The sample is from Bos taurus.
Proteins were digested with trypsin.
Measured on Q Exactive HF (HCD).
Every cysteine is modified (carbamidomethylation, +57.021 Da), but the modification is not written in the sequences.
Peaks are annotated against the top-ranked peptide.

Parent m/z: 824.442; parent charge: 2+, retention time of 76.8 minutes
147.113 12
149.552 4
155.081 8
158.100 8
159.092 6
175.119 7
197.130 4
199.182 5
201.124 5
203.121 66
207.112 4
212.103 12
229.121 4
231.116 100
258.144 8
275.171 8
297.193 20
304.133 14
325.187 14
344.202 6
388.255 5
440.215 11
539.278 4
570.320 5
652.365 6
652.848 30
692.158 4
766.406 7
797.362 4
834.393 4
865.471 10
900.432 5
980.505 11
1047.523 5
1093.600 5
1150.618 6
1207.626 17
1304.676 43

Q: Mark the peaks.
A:
ion	m/z
y1 +K	147.113
y2 +Q	275.171
y3 +L	388.255
y5 +TY	652.365
y6 +N	766.406
y7 +V	865.471
y8 +D	980.505
y9 +I	1093.600
y10 +G	1150.618
y11 +G	1207.626
y12 +P	1304.676
y12++	652.848
b2 +MV	231.116
b3 +I	344.202
y2-NH3	258.144
a2	203.121
internal PG	155.081
internal PGG	212.103
internal IPGG	325.187
internal PGGID	440.215

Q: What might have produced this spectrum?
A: MVIPGGIDVNTYLQK (99%)

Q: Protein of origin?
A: Dihydropyrimidinase-related protein 1 (CRMP1, A0AAA9TEG5), residues 178 to 192.